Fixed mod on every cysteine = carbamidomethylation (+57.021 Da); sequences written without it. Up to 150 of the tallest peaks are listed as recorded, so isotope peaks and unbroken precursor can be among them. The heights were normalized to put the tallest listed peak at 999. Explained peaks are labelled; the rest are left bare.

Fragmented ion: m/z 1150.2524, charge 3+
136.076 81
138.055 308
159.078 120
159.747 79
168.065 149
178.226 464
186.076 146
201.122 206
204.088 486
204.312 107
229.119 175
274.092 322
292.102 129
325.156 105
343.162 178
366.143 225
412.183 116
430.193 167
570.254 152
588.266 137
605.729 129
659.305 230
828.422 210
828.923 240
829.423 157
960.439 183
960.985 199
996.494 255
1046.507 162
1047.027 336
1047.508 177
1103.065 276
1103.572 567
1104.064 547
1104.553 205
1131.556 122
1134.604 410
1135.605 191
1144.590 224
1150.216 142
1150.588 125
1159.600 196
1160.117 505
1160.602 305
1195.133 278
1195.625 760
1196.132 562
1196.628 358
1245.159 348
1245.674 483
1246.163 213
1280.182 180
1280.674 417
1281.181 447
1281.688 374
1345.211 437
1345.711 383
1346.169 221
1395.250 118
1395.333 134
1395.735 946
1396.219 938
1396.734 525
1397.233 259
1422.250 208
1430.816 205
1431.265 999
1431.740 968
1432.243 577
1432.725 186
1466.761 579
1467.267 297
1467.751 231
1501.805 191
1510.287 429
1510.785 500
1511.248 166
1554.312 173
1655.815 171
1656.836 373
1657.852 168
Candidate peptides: none found
Observed mass: 3447.735 Da

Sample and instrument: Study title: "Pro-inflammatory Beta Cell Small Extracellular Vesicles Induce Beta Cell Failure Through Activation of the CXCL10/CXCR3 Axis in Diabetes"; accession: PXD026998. Sample species: Mus musculus. Recorded for this sample: strain: MIN6; material: small extracellular vesicles from beta cells. The peptides result from digestion with trypsin. Recorded with HCD fragmentation (instrument: Orbitrap Fusion Lumos).